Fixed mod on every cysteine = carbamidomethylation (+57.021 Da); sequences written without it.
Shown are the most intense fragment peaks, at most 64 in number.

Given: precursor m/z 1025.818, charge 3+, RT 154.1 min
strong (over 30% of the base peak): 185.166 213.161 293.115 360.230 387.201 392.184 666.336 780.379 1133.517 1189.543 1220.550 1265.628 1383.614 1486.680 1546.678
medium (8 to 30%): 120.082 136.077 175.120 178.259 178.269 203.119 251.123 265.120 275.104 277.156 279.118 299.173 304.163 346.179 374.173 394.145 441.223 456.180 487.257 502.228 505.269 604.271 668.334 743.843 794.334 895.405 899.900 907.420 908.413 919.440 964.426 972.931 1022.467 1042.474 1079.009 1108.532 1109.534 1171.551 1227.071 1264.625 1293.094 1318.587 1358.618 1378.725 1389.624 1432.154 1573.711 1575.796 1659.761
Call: VIFMDQGQIVEQNSPAEFFDNPQHER [0.99]
Mods: none; Elemental formula: C135H199N37O44S; Intensity explained: 47%; Bond coverage: 20 of 25; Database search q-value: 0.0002; Protein's organism: Rhizobium etli; Precursor neutral mass: 3074.432 Da
Fragment annotation: immonium F at 120.082 | y1 at 175.120 | a2 at 185.166 | b2 at 213.161 | int(FM-CO) at 251.123 | int(FM) at 279.118 | int(GQI) at 299.173 | y2 at 304.163 | b3 at 360.230 | int(FMD) at 394.145 | y3 at 441.223 | y5 at 666.336 | y12++ at 743.843 | y6 at 780.379 | y7 at 895.405 | y15-NH3++ at 899.900 | y15++ at 908.413 | b8 at 919.440 | y16-NH3++ at 964.426 | y16++ at 972.931 | y17++ at 1022.467 | y8 at 1042.474 | y18++ at 1079.009 | y20++ at 1171.551 | y9 at 1189.543 | y21-NH3++ at 1227.071 | y22++ at 1293.094 | y10 at 1318.587 | y23++ at 1358.618 | y11 at 1389.624 | y24++ at 1432.154 | y12 at 1486.680 | y13 at 1573.711
Another precursor seems to contribute: EYVLYYSPELYEDPDR (2+), giving b2 at 293.115 | y3 at 387.201 | b3 at 392.184 | y4 at 502.228 | b4 at 505.269 | b5 at 668.334 | y6 at 794.334 | y7 at 907.420 | y9 at 1133.517 | y10 at 1220.550 | y11 at 1383.614 | y12 at 1546.678 | y13 at 1659.761

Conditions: The sample was obtained from Rhizobium etli CFN 42. The sample: strain: CFN42; material: bacteroids from root nodules; setting: symbiosis with Phaseolus vulgaris; time: 18 days post-inoculation. The digest was prepared with trypsin. Fragment spectra were generated by HCD and measured on LTQ.